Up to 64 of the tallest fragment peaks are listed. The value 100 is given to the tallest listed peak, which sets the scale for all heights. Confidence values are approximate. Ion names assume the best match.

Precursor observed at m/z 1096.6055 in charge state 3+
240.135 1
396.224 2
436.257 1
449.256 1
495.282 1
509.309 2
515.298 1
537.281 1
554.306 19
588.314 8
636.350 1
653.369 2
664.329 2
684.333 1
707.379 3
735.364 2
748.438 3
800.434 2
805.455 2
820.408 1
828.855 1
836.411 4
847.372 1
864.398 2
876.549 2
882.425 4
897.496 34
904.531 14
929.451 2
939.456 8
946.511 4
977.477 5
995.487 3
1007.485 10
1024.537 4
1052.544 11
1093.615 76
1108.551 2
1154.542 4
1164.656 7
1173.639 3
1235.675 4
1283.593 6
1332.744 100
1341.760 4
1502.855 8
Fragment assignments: 554.306 = y6+, 653.369 = y7+, 800.434 = y8+, 897.496 = y9+, 449.256 = y9++, 1093.615 = y11+, 1164.656 = y12+, 1235.675 = y13+, 1332.744 = y14+, 1502.855 = y16+, 396.224 = b5+, 748.438 = b9+, 805.455 = b10+, 904.531 = b11+, 1341.760 = b16+, 537.281 = y6-NH3+, 636.350 = y7-NH3+, 240.135 = PAA internal, 436.257 = PAAPV internal, 509.309 = PVGVGV internal
Plausible peptides: {"GGPLAPVGVGVPGPVSPEAFGLPAAPVPFVPPAGGR": "very likely, 90%"}
Molecular formula: C155H239N39O40 | Bonds covered: 14 of 35

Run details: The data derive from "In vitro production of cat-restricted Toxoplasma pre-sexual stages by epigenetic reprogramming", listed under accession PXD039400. Organisms in this study: Homo sapiens and Toxoplasma gondii RH. Sample conditions: strain: RH AP2XII-1 mAID / AP2XI-2 mAID; material: infected human foreskin fibroblast cells; genotype: AP2XII-1 and AP2XI-2 conditional double knockdown (auxin-inducible degron); treatment: indole-3-acetic acid (AP2 depletion); time: 48 h; medium: DMEM with 10% fetal bovine serum. Digestion: trypsin. Spectra from Q Exactive HF.